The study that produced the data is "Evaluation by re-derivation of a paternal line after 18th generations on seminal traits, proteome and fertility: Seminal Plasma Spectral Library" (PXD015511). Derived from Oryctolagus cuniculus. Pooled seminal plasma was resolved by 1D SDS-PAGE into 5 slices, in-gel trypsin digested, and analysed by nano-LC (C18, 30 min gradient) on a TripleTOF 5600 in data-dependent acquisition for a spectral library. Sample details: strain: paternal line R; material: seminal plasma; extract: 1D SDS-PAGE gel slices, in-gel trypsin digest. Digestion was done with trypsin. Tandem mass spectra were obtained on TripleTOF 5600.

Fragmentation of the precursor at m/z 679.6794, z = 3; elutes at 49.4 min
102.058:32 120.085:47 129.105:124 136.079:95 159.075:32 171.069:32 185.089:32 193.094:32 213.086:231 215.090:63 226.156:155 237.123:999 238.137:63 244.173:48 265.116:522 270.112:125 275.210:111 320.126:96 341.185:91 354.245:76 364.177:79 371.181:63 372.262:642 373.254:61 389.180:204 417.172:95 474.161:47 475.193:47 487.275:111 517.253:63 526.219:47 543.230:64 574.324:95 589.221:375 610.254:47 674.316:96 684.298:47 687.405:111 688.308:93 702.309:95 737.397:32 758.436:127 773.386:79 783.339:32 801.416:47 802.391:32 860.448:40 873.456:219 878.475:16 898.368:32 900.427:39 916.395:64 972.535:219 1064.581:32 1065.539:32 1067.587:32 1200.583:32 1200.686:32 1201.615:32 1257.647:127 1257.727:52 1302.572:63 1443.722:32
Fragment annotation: 275.210: y2; 372.262: y3; 574.324: y5; 687.405: y6; 758.436: y7; 873.456: y8; 972.535: y9; 1257.647: y12; 265.116: b2; 1443.722: y14-H2O; 237.123: a2; 213.086: internal PD; 226.156: internal PK; 320.126: internal DGF; 589.221: internal PDGFGD
Interpretation: TYVPDGFGDIVDALSDPKK
Chance of being right: 0.99
Elemental formula: C92H141N21O31 | Matched intensity: 59% | Cleavages seen: 9 of 18 | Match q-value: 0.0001 | Source protein: 1-phosphatidylinositol 4,5-bisphosphate phosphodiesterase (PLCB4, A0A5F9DGH6) | Residues: 765-783 | Observed mass: 2036.016 Da